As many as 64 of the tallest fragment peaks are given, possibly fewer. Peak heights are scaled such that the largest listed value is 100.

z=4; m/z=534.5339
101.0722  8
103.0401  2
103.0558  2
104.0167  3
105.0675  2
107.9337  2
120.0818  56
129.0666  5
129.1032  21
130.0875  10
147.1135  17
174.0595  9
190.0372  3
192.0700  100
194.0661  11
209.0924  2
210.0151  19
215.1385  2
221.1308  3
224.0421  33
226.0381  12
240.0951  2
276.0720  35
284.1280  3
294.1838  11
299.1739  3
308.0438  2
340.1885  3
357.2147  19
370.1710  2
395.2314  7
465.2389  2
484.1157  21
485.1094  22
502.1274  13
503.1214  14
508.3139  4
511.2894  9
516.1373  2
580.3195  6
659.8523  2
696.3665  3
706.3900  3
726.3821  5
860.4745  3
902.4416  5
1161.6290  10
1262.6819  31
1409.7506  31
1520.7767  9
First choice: KVEPGSQFTIRPDGDITFK, 99%
Mods: none
Precursor error: +0.3 ppm
Share of listed intensity explained: 43%
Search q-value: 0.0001
Neutral mass: 2134.106 Da
Stretches of unproven order: K1-E3, P4-G5, S6-Q7, I10-D15
Annotated peaks: 147.1135 is y1; 294.1838 is y2; 395.2314 is y3; 508.3139 is y4; 1161.6290 is y10; 1262.6819 is y11; 1409.7506 is y12; 357.2147 is b3; 511.2894 is b5; 726.3821 is b7; 129.1032 is y1-H2O; 130.0875 is y1-NH3; 696.3665 is y12-H2O 2+; 1520.7767 is y13-NH3; 340.1885 is b3-NH3; 284.1280 is int. EPG; 370.1710 is int. PGSQ; 101.0722 is immonium Q; 120.0818 is immonium F

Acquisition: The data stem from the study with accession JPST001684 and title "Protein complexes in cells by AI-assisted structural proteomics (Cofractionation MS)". Sample from Bacillus subtilis subsp. subtilis str. 168. Experimental condition: strain: 168. Digestion protease: trypsin. Spectra were acquired on Q Exactive.